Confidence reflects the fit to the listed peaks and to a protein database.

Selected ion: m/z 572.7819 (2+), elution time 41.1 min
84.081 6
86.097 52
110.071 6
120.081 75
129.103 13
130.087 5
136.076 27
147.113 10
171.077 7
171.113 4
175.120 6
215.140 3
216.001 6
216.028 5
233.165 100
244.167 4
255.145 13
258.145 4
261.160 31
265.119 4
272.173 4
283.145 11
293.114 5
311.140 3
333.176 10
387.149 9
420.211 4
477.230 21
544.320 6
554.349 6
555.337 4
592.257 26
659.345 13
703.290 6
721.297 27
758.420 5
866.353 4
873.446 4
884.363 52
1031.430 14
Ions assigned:
m/z 175.120: y1
m/z 544.320: y5
m/z 659.345: y6
m/z 758.420: y7
m/z 873.446: y8
m/z 171.077: b2
m/z 387.149: b4
m/z 86.097: immonium L/I
Likeliest peptide: (+26)-SGTDVDAANLR [likely, 65%]
Observed mass: 1143.549 Da

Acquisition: Sample: Mus musculus. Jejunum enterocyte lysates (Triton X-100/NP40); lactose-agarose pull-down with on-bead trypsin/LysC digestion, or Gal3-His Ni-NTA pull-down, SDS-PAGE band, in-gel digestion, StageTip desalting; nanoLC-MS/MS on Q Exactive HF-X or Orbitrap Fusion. Protease: trypsin. The peptide ions were fragmented by HCD.